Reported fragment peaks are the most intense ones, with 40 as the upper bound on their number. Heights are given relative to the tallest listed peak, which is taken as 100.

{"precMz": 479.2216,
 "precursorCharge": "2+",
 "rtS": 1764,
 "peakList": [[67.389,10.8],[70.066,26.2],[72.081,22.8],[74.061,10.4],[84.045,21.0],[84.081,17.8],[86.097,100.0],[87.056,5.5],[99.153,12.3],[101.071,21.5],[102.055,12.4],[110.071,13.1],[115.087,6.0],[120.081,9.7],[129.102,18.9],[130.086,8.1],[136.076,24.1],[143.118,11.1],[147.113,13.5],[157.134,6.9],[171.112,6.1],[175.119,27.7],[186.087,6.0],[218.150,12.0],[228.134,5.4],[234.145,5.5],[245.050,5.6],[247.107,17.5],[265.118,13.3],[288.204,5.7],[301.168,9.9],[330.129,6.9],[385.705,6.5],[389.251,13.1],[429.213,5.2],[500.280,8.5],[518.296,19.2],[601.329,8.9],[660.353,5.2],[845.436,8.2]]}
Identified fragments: 84.05: imm(E-H2O) | 84.08: imm(K-NH3) | 87.06: imm(N) | 102.06: a1 | 129.10: y1-H2O | 130.09: y1-NH3 | 136.08: imm(Y) | 147.11: y1 | 265.12: a2 | 389.25: y3 | 500.28: y4-H2O | 518.30: y4 | 601.33: y5-CH4SO
Top candidate: EYM[+15.9949]ENKK
Conf.: more likely than not, 65%
Runners-up: EYM[+15.9949]ETLR - less likely, 5%; another sequence or form - less likely, 30%
The evidence is split between these peptides.

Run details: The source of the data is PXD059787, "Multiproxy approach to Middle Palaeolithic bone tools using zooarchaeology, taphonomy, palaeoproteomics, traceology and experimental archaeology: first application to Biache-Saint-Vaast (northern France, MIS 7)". Digestion protease: trypsin. Fragmentation was done with HCD.